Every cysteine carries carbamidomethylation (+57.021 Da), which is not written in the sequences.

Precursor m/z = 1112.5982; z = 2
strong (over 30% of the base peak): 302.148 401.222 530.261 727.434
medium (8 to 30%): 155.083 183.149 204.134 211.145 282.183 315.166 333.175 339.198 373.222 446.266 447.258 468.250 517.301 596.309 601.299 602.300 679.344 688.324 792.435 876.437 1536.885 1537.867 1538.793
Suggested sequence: [Delta:H(2)C(2)]-AGFVEASPIQEQTIPLALEGK
Conf.: 90%
Next best: nothing close
Modified residues: an acetaldehyde adduct on the N-terminus; Theoretical neutral mass: 2223.1787 Da; Precursor mass error: +1.4 ppm; Bond coverage: 11 of 20; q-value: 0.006; From protein: DEAD-box ATP-dependent RNA helicase CshA (cshA, P0A4D7); Position in protein: 19-39; Taxon: Streptococcus pneumoniae; Measured neutral mass: 2223.182 Da; Order not fixed by the main ion series: A1-G2, P8-I14, P15-L16, G20-K21
Peak labels:
m/z 155.083: b2
m/z 183.149: internal PI-CO
m/z 204.134: y2
m/z 211.145: internal PI
m/z 282.183: internal PLA
m/z 302.148: b3
m/z 315.166: y3-H2O
m/z 333.175: y3
m/z 373.222: a4
m/z 401.222: b4
m/z 446.266: y4
m/z 517.301: y5
m/z 530.261: b5
m/z 601.299: b6
m/z 688.324: b7
m/z 727.434: y7
m/z 1536.885: y14

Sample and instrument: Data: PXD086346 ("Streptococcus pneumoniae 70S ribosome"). Sample origin: Streptococcus pneumoniae TIGR4. Protease: trypsin. Note that the instrument was Q Exactive HF.